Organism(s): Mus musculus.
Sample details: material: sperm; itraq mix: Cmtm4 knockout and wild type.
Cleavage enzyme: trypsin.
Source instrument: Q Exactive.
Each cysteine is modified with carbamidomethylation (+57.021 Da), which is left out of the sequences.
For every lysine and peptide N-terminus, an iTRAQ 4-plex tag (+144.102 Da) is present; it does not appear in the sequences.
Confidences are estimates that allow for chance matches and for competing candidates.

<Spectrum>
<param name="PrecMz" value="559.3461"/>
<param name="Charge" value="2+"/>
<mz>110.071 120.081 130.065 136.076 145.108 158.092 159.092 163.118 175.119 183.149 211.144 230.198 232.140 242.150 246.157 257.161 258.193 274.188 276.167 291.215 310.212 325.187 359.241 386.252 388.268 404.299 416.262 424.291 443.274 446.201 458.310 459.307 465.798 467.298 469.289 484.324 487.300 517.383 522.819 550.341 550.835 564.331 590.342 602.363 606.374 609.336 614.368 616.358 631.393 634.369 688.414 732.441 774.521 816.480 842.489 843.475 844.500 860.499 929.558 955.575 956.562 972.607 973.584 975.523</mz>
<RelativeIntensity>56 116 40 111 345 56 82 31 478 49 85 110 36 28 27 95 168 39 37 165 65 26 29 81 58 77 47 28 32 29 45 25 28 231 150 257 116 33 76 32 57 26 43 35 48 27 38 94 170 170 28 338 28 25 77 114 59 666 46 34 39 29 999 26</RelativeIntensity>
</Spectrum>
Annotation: 175.119 [y1 +R], 274.188 [y2 +V], 484.324 [y4 +PL], 631.393 [y5 +F], 732.441 [y6 +T], 860.499 [y7 +Q], 258.193 [b1 +L], 386.252 [b2 +Q], 487.300 [b3 +T], 634.369 [b4 +F], 844.500 [b6 +PL], 158.092 [y1-NH3], 257.161 [y2-NH3], 467.298 [y4-NH3], 614.368 [y5-NH3], 842.489 [y7-H2O], 843.475 [y7-NH3], 469.289 [b3-H2O], 616.358 [b4-H2O], 230.198 [a1], 459.307 [a3], 606.374 [a4], 550.341 [precursor-H2O^2], 550.835 [precursor-NH3^2], 183.149 [internal PL-CO], 211.144 [internal PL], 310.212 [internal PLV], 120.081 [F immonium], 145.108 [intact tag]
Best hit: LQTFPLVR 99%
Error: -0.1 ppm
Intensity explained: 63%
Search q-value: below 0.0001
Protein's organism: Mus musculus
Neutral mass: 1116.678 Da